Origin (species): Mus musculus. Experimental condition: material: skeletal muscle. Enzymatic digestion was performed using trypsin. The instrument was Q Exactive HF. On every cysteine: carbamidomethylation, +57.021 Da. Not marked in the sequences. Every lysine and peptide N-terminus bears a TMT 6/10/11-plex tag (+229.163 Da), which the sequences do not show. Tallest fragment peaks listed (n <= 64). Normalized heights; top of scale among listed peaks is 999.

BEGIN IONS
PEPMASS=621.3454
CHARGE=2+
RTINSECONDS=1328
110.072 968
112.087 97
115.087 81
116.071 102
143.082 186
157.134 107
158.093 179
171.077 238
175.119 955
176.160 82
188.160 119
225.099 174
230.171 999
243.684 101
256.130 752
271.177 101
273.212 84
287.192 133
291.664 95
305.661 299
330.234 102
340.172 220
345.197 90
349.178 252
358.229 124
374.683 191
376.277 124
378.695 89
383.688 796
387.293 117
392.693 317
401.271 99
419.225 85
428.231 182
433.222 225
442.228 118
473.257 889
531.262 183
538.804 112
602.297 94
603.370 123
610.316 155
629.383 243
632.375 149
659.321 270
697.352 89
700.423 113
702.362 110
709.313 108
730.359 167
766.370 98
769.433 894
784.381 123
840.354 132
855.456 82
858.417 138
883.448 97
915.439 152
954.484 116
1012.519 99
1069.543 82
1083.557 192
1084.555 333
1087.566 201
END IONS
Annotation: 110.072 imm. H | 112.087 imm. R-17 | 158.093 y1-17 | 175.119 y1 | 225.099 HS internal | 230.171 cleaved tag | 271.177 y2-17 | 287.192 b1 | 330.234 a2 | 340.172 b5-18^2 | 349.178 b5^2 | 358.229 b2 | 383.688 b6-18^2 | 392.693 b6^2 | 433.222 b7-18^2 | 442.228 b7^2 | 473.257 b3 | 610.316 b4 | 632.375 y6 | 697.352 b5 | 766.370 b6-18 | 769.433 y7 | 784.381 b6 | 855.456 a7 | 883.448 b7 | 954.484 b8
Rank 1: GADHSSVAIR
Probability: 99%
Other possibilities: none found
Modified residues: only the fixed ones | Theoretical neutral mass: 1240.6727 Da | Precursor error: +2.9 ppm | Share of listed intensity explained: 58% | Protein match: Putative mitochondrial transporter UCP3 (Ucp3, P56501) | Organism: Mus musculus | Neutral mass: 1240.676 Da